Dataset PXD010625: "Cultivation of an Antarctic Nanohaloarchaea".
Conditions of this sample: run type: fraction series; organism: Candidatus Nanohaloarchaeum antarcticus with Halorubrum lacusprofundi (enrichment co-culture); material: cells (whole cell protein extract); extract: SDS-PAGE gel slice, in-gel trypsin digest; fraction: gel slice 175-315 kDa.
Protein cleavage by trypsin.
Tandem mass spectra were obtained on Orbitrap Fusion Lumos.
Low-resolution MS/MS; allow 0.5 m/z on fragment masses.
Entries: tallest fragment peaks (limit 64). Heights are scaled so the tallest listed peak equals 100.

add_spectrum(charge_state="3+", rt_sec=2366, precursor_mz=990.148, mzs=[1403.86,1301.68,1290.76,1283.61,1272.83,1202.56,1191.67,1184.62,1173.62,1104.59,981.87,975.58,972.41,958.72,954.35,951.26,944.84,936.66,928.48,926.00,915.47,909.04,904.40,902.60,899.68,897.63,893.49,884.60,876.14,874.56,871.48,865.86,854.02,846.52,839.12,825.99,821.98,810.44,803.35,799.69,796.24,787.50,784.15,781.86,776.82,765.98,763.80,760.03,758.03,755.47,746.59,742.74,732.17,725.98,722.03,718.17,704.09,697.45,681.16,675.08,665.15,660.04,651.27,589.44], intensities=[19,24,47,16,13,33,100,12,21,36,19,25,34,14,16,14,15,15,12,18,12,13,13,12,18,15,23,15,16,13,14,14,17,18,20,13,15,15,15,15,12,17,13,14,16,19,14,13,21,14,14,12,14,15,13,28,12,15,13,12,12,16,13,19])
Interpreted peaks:
589.44	y5
846.52	y7 +QE
975.58	y8 +E
1104.59	y9 +E
1191.67	y10 +S
1290.76	y11 +V
1403.86	y12 +L
1202.56	b11
1301.68	b12 +V
1173.62	y10-H2O
1184.62	b11-H2O
1283.61	b12-H2O
Candidate sequences:
1. VLTETNDQGDEVYTLVSEEQESILTR	90%
Modified residues: none
Theoretical neutral mass: 2967.4197 Da
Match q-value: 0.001
Neutral mass: 2967.422 Da
Stretches of unproven order: V1-E11, Y13-T14, Q20-E21, S22-R26